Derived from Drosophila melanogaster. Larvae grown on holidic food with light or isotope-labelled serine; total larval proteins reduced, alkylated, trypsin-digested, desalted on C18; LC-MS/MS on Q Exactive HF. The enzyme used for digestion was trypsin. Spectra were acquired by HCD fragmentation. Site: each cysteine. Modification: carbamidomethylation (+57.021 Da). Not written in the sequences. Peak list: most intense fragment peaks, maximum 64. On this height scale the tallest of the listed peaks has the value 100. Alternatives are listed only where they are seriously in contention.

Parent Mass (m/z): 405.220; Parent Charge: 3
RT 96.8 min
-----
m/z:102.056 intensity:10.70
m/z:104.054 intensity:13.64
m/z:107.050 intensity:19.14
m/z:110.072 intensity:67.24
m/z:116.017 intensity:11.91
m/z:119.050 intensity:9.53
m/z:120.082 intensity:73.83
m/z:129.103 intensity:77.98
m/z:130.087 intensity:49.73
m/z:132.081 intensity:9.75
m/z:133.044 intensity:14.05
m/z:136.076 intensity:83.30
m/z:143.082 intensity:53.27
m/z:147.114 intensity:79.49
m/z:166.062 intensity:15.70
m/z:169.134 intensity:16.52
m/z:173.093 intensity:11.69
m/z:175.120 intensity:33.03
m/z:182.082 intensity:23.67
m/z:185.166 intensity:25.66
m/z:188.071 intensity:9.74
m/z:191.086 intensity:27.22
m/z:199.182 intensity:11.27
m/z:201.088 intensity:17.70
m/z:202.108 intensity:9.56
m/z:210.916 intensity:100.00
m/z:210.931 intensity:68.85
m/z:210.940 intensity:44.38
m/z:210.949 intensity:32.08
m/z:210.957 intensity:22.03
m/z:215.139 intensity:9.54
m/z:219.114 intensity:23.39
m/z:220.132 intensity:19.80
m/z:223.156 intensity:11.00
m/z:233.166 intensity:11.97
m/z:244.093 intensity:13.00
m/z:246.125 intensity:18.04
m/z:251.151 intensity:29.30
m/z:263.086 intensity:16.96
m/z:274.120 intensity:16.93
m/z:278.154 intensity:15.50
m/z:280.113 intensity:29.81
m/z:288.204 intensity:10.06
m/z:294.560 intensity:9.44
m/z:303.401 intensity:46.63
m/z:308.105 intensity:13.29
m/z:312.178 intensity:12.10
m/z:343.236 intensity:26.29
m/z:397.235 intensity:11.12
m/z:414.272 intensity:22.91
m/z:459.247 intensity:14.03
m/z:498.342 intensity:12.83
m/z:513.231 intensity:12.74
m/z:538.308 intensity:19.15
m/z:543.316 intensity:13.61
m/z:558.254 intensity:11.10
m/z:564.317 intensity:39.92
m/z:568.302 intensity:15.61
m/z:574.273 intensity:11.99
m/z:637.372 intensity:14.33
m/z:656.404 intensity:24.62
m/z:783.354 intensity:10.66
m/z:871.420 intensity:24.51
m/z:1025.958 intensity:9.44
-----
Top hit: CFLHLEAPVK
Assignment confidence: almost certain
Intensity explained: 33%
Bond coverage: 7 of 9
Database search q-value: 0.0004
Observed mass: 1212.638 Da
Assignments: 102.056 (immonium E), 110.072 (immonium H), 120.082 (immonium F), 129.103 (y1-H2O), 130.087 (y1-NH3), 133.044 (a1), 147.114 (y1), 280.113 (a2), 308.105 (b2), 343.236 (y3), 397.235 (y7^2), 414.272 (y4), 543.316 (y5), 558.254 (b4), 656.404 (y6), 871.420 (b7)